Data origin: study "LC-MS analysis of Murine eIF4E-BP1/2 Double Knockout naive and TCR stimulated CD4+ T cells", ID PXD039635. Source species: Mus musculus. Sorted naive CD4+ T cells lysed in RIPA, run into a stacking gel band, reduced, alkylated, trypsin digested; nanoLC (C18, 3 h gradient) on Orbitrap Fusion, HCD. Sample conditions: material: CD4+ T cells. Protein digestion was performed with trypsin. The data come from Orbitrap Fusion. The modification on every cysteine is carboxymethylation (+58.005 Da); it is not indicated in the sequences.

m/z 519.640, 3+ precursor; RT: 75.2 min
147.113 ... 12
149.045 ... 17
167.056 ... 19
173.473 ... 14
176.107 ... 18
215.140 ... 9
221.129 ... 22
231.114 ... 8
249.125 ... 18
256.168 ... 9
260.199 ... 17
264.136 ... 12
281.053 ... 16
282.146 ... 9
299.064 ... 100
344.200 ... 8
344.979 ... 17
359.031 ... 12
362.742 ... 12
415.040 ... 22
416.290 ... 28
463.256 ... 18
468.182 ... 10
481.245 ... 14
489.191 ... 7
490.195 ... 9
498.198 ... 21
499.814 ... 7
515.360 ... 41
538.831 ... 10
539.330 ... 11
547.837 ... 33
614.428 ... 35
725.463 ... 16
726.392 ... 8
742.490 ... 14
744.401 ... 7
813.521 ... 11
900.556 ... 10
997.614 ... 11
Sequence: FTITPPSAQVVGVLK, 99%
Modifications: none
Chemical formula: C73H121N17O20
Theoretical neutral mass: 1555.8974 Da
Neutral mass: 1555.898 Da
Stretches of unproven order: F1-T2, I3-T4, G12-V13
Annotated peaks: [(515.360, "y5"), (614.428, "y6"), (547.837, "y11^2+"), (416.290, "y4"), (221.129, "a2"), (463.256, "b4"), (249.125, "b2"), (260.199, "y2"), (725.463, "y7-NH3"), (481.245, "internal PPSAQ"), (742.490, "y7"), (264.136, "internal PPS-H2O"), (147.113, "y1"), (813.521, "y8"), (997.614, "y10"), (539.330, "y11-NH3^2+"), (900.556, "y9"), (538.831, "y11-H2O^2+"), (256.168, "internal VVG"), (282.146, "internal PPS"), (215.140, "internal TI"), (344.200, "b3-H2O"), (726.392, "b7-H2O"), (231.114, "b2-H2O"), (744.401, "b7")]